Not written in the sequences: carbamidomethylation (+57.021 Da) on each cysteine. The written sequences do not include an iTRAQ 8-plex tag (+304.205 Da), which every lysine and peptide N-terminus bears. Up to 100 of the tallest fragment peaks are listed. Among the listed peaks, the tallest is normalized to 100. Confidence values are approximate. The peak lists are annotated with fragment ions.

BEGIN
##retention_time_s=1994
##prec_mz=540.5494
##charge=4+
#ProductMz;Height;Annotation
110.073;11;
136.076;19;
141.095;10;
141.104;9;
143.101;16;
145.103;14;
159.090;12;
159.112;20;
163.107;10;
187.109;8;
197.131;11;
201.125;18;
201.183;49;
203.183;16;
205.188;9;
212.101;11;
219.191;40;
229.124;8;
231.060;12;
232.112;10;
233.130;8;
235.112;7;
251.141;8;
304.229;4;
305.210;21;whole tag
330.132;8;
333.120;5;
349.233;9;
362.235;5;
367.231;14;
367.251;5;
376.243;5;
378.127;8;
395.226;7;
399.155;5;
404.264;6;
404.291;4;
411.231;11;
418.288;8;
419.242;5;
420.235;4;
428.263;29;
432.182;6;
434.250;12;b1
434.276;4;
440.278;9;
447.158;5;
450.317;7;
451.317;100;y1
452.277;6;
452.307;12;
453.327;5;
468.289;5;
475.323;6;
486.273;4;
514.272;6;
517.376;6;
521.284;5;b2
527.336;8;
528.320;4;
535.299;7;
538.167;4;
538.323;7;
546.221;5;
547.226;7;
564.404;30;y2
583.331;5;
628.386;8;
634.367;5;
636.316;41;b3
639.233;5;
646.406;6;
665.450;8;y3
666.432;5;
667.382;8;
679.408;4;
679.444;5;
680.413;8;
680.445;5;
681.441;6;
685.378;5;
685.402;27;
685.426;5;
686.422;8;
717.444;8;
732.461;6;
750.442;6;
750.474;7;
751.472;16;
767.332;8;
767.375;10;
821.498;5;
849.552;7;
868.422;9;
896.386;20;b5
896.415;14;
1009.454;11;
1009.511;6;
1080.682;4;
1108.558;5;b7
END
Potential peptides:
1. ESDMEIVEGSITLK, probability 0.99
Intensity explained: 22%; Bonds covered: 8 of 13; Stretches of unproven order: M4-E5, I6-V7, E8-I11

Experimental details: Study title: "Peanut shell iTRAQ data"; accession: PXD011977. Organism of origin: Arachis hypogaea. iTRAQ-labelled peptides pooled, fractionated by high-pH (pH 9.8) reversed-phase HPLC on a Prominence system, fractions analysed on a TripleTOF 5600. Conditions of this sample: run type: fraction series; material: shell; extract: high-pH reversed-phase peptide fraction; itraq channels: mixed treatment conditions. enzyme=trypsin. The data come from TripleTOF 5600.